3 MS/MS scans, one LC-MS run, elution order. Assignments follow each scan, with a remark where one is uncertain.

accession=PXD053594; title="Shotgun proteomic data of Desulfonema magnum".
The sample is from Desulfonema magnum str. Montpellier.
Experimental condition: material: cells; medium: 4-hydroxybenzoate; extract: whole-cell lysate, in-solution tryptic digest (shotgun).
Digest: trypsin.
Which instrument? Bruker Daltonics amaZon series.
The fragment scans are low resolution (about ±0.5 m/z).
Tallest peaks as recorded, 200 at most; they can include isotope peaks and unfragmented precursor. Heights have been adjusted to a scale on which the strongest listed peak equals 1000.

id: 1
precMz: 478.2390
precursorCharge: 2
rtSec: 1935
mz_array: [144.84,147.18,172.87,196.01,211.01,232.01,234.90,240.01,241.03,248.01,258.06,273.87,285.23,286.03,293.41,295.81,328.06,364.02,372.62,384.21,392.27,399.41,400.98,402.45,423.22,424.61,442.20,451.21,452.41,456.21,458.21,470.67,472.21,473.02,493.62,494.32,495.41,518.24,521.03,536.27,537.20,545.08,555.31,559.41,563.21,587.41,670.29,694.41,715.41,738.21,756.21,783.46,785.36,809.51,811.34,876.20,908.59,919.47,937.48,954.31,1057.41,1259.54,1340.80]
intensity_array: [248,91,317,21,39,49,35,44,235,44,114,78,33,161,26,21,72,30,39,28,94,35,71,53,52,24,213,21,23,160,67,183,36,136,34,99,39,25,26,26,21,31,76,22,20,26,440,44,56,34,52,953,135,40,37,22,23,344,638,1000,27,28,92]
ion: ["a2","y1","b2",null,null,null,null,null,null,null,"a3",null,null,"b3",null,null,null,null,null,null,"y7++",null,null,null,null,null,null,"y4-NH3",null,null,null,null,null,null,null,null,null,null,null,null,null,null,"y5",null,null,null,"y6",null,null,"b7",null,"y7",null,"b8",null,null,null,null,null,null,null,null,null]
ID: TAIDSSYAK (prob. 90%)
Chemical formula: C41H66N10O16
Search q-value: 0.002
Organism: Desulfonema magnum

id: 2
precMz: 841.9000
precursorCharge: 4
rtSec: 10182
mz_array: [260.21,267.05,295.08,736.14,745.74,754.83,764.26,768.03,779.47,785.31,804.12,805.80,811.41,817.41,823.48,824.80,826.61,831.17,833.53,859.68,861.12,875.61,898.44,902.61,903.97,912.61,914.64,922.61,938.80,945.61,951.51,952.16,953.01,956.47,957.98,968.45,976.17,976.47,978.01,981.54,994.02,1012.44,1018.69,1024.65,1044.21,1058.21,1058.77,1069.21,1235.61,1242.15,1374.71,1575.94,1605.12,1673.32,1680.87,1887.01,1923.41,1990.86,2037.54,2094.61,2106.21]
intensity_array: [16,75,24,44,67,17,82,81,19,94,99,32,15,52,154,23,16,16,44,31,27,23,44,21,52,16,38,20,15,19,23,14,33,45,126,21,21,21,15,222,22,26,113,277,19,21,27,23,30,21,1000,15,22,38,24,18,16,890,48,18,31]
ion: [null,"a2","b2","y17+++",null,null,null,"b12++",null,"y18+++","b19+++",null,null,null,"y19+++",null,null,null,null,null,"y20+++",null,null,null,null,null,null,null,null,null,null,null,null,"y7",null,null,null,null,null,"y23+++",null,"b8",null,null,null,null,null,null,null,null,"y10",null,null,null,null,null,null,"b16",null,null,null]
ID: FFEAC(cam)ELDFTHHLIDDFRDPAYYTWR (prob. 95%)
Chemical formula: C157H210N38O44S
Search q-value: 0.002
Organism: Desulfonema magnum

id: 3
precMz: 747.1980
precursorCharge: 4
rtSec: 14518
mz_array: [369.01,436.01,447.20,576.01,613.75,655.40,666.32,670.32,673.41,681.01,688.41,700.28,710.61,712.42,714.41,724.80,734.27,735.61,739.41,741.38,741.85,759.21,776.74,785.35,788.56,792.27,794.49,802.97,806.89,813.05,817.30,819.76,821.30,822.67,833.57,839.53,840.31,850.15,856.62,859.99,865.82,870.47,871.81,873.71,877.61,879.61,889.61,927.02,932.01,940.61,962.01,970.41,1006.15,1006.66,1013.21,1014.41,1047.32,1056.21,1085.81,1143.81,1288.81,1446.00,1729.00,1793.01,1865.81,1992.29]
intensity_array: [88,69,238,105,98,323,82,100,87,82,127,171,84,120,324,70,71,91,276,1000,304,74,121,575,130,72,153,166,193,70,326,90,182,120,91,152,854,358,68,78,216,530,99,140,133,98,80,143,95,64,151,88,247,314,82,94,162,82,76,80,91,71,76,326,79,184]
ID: none found